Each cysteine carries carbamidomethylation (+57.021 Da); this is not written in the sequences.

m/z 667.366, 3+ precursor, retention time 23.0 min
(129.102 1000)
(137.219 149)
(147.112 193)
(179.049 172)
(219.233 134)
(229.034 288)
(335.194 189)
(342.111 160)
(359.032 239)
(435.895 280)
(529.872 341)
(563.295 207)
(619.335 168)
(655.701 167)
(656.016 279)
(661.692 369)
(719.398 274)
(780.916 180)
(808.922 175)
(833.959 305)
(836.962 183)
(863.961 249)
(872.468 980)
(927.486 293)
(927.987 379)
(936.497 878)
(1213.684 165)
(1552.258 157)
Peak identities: y1 +K at 147.112, y3 +TS at 335.194, y5 +VE at 563.295, y15²⁺ at 836.962, y16²⁺ +A at 872.468, y17²⁺ +Q at 936.497, b13²⁺ at 719.398, b17²⁺ at 927.486, y1-H2O at 129.102, y16-NH3²⁺ at 863.961, y17-NH3²⁺ at 927.987, parent-NH3³⁺ at 661.692
Best candidate: KQAILAAQRRGEDVETSK
Match probability: 90%
Lower-ranked matches: none
Molecular formula: C83H146N28O29 | Cleavages seen: 6 of 17 | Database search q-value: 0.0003 | Measured neutral mass: 1999.076 Da

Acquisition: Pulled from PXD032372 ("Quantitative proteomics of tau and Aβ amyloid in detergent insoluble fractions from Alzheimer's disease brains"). Taxonomy: Homo sapiens. Experimental condition: material: frontal cortex; clinical group: Alzheimer's disease. Proteins were proteolysed with Lys-N. Tandem mass spectra were obtained on Orbitrap Eclipse by means of HCD fragmentation.